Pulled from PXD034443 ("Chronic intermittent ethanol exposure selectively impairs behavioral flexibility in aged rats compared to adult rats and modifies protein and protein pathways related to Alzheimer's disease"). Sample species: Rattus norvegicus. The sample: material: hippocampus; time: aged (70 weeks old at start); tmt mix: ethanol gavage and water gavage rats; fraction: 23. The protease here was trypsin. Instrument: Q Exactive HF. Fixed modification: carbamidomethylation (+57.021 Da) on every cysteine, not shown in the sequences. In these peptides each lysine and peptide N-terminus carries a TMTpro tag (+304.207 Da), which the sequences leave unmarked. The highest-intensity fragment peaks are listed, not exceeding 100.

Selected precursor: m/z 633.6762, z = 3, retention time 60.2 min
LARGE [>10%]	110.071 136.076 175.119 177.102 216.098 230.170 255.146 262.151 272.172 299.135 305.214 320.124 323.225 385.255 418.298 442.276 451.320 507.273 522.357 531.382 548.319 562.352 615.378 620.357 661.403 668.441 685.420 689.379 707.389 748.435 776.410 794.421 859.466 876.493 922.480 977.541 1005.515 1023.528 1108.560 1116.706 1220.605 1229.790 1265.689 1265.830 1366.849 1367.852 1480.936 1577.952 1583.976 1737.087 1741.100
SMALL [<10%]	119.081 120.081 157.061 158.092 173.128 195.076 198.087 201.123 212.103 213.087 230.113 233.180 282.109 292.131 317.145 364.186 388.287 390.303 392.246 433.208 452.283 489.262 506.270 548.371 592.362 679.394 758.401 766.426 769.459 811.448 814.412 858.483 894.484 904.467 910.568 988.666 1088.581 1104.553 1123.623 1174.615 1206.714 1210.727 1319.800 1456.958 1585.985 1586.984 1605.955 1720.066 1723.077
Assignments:
175.119	y1 +R
272.172	y2 +P
385.255	y3 +I
548.319	y4 +Y
661.403	y5 +I
748.435	y6 +S
876.493	y7 +Q
977.541	y8 +T
392.246	b1 +S
507.273	b2 +D
620.357	b3 +I
707.389	b4 +S
794.421	b5 +S
922.480	b6 +Q
1023.528	b7 +T
158.092	y1-NH3
255.146	y2-NH3
858.483	y7-H2O
859.466	y7-NH3
1088.581	y9-NH3
1174.615	y10-H2O
489.262	b2-H2O
689.379	b4-H2O
776.410	b5-H2O
904.467	b6-H2O
1005.515	b7-H2O
1220.605	b9-H2O
592.362	a3
679.394	a4
766.426	a5
894.484	a6
173.128	IS-CO internal
198.087	SQ-H2O internal
201.123	IS internal
212.103	QT-H2O internal
216.098	SQ internal
230.113	QT internal
299.135	SQT-H2O internal
317.145	SQT internal
364.186	SIY internal
136.076	immonium Y
305.214	intact tag
Hits:
  SDISSQTQSIYIPR [near certain]
PTMs: only the fixed ones | Theoretical neutral mass: 1898.0070 Da | Backbone bonds with an ion: 13 of 13 | Source protein: V-type proton ATPase catalytic subunit A (Atp6v1a, A0A1W2Q641) | Protein positions: 153-166 | Neutral mass: 1898.007 Da | Peptide ends: one end was not made by the enzyme | Residues whose order the peaks leave open: none